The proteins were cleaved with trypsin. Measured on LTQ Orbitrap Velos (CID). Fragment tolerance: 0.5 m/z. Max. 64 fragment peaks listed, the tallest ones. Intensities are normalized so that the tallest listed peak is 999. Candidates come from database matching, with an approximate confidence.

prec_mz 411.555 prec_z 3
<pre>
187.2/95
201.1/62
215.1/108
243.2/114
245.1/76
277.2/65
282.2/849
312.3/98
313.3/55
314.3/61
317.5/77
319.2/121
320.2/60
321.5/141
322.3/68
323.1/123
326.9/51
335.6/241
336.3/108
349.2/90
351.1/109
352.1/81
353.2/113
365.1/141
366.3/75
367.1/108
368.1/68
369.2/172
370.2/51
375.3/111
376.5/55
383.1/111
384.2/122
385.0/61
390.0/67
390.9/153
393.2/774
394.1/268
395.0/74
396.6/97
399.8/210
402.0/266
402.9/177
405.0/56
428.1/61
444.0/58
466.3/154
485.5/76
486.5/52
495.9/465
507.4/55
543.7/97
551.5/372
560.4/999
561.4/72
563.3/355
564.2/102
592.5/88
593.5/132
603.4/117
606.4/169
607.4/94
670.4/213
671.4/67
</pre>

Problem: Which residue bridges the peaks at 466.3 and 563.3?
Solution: The observed gap, 97.0, agrees with the residue mass of proline (P), 97.1.

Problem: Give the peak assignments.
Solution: 319.2 y3+ +GDK, 466.3 y4+ +F, 563.3 y5+ +P, 282.2 y5++, 495.9 y9++, 560.4 y10++ +E, 243.2 b2+ +IE, 670.4 b6+, 335.6 b6++, 384.2 b7++ +P, 564.2 y5+ isotope, 671.4 b6+ isotope

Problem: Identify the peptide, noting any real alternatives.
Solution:
1. IEKVEAPFGDK 99%

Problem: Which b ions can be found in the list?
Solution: b2, b6 and b7.

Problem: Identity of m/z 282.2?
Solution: Peak at m/z 282.2, assigned y5++: the last 5 residues (PFGDK), charge 2+.

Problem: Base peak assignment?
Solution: Ion: y10++. m/z: 560.4. Corresponds to the last 10 residues (EKVEAPFGDK), charge 2+.

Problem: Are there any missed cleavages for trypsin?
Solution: Number missed: 1, directly after K3.